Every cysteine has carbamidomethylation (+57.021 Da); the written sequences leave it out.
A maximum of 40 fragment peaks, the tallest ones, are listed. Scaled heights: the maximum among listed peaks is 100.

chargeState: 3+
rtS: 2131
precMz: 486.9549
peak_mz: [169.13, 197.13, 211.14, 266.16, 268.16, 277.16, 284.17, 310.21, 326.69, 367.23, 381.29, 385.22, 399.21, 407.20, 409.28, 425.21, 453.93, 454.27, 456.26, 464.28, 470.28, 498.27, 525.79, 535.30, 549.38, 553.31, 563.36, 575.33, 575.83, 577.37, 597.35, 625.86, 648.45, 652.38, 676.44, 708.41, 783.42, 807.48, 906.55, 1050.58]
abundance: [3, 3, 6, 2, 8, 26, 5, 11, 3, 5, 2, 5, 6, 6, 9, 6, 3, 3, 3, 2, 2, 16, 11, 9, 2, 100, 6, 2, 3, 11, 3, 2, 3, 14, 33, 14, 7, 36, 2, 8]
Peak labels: 169.13 a(2), 197.13 b(2), 211.14 PI internal, 266.16 y(2)-H2O, 268.16 y(5)-H2O++, 277.16 y(5)++, 284.17 y(2), 310.21 b(3), 326.69 y(6)++, 367.23 IVPG internal, 381.29 a(4), 385.22 y(3), 399.21 PGLM internal, 407.20 PATH internal, 409.28 b(4), 453.93 y(13)+++, 454.27 y(13)+++ M+1, 456.26 y(4), 498.27 PGLMV internal, 525.79 y(10)++, 535.30 y(5)-H2O, 553.31 y(5), 563.36 b(6), 575.33 y(11)++, 575.83 y(11)++ M+1, 577.37 PIVPGL internal, 652.38 y(6), 676.44 b(7), 783.42 y(7), 807.48 b(8), 906.55 b(9), 1050.58 y(10)
Proposed sequence: VPIVPGLMVPATHK
Assignment confidence: very strong
Modifications: none; Precursor error: +0.0 ppm; Share of listed intensity explained: 91%; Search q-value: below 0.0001; Protein's organism: Ferrimicrobium acidiphilum; Measured neutral mass: 1457.843 Da

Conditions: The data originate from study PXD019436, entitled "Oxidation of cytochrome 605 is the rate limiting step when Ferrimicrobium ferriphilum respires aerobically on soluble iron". The specimen is from Ferrimicrobium acidiphilum DSM 19497. Sample conditions: strain: DSM 19497; material: cells. Enzyme used for proteolysis: trypsin. Run on Orbitrap Fusion, fragmented with HCD.